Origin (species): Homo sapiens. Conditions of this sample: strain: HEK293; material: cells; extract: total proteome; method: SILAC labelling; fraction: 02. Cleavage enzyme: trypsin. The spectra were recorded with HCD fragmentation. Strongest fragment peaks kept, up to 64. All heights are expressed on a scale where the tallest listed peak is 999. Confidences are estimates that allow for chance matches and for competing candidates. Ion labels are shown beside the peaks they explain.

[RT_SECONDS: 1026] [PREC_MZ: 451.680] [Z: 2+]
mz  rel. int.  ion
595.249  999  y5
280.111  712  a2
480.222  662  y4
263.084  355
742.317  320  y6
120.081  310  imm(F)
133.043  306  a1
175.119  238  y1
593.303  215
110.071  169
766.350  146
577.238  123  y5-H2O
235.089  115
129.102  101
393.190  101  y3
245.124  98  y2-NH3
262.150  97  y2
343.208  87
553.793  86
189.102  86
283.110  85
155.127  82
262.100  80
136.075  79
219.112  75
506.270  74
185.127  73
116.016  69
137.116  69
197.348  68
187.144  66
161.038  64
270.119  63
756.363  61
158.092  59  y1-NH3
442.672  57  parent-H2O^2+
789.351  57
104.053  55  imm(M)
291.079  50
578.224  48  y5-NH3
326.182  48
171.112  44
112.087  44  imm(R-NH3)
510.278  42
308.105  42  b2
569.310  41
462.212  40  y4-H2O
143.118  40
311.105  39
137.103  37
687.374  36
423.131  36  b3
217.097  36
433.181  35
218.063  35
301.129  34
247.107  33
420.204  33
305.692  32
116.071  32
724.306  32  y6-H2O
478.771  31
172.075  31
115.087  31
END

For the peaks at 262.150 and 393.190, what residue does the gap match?
gap=131.040; residue=methionine (M); residue mass=131.040

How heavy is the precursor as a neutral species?
Subtract 1.00728 from the m/z and multiply the result by 2: 901.345 Da.

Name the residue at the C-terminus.
Arginine, symbol R.

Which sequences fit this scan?
C(+57.02)FDSMSR (confidence 90%)
Probable second peptide in the scan: M(+15.99)YSYPAR, charge 2, m/z 452.20; its peaks: 311.105 [b2], 343.208 [y3], 506.270 [y4], 593.303 [y5], 756.363 [y6]